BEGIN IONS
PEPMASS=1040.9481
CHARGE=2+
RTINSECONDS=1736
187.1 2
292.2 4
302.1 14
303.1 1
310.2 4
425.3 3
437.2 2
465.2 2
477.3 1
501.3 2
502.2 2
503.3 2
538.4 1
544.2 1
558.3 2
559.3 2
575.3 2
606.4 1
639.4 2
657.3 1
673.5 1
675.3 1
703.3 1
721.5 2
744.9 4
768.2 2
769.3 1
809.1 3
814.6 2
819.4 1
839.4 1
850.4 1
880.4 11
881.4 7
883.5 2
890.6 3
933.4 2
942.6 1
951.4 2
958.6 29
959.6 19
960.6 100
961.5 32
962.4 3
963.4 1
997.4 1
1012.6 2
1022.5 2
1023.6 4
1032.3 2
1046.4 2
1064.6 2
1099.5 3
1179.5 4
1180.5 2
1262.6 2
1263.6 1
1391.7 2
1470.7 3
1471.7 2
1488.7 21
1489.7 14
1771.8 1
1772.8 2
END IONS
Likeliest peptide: DADYKPEYSEDETIDYK
Confidence in the match: secure
Alternative assignments: n/a
Molecular formula: C91H129N19O37
Monoisotopic mass: 2079.8797 Da
Explained intensity: 24%
Bond coverage: 8 of 16
Fragment annotation: 292.2 y2-H2O+; 302.1 b3+; 310.2 y2+; 425.3 y3+; 465.2 b4+; 575.3 b5-H2O+; 639.4 y5+; 744.9 y12++; 809.1 y13++; 890.6 y14++; 1099.5 y9+; 1262.6 y10+; 1263.6 y10+ M+1; 1470.7 y12-H2O+; 1488.7 y12+; 1489.7 y12+ M+1; 1771.8 b15+

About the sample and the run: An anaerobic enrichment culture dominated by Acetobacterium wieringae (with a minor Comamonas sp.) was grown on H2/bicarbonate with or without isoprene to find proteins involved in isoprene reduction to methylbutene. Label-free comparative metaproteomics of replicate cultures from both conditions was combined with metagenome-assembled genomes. Experimental condition: organism: enrichment culture (Acetobacterium wieringae and Comamonas sp.); material: cells; medium: H2/bicarbonate minimal medium; treatment: isoprene; time: 10 days. The protease used was trypsin. Acquisition details: instrument Orbitrap Fusion Lumos, fragmentation HCD. Fragment masses are of low resolution, good to about 0.5 m/z.